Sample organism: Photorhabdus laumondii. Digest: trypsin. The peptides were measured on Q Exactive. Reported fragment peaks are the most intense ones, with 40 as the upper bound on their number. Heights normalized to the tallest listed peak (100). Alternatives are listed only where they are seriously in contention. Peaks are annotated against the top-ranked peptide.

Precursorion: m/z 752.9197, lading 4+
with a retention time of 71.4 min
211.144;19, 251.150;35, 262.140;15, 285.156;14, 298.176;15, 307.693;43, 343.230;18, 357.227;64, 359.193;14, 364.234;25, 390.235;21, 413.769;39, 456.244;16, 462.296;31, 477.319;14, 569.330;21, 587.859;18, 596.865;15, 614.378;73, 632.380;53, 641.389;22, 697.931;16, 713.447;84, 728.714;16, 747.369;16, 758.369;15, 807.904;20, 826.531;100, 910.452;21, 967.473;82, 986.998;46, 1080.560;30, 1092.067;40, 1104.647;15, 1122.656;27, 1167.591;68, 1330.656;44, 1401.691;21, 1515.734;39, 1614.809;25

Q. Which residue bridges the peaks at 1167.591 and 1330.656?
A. The match is tyrosine (Y): gap 163.065, residue mass 163.063.

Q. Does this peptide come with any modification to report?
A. No modification to report.

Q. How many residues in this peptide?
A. 27 residues in total.

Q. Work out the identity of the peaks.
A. b7 (826.531), b6 (713.447), y8 (967.473), b5 (614.378), y10 (1167.591), b6²⁺ (357.227), y18²⁺ (986.998), y11 (1330.656), b5²⁺ (307.693), y20²⁺ (1092.067), b7²⁺ (413.769), y13 (1515.734), b2 (251.150), b8²⁺ (462.296), y9 (1080.560), b3 (364.234), y14 (1614.809), b12²⁺ (641.389), y12 (1401.691), int. PISSAI (569.330), y3 (390.235), y7 (910.452), y14²⁺ (807.904), int. LP (211.144), b13²⁺ (697.931), int. PISSA (456.244), int. PIS (298.176), y13²⁺ (758.369), b11-H2O²⁺ (596.865), y2 (262.140), b4 (477.319), int. ISSA (359.193), int. VNA (285.156)

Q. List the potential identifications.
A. LHILHVLPISSAIVNAYSLGYDEIKDK, 0.99

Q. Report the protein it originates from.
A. Universal stress protein (GPY51_08175, A0A6L9JL18), residues 35 to 61.

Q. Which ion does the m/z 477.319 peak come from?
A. For m/z 477.319, the assignment is b4: the first 4 residues (LHIL), charge 1+.

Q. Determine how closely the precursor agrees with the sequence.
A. The m/z should be 752.9168 in theory, so the error is +3.8 ppm.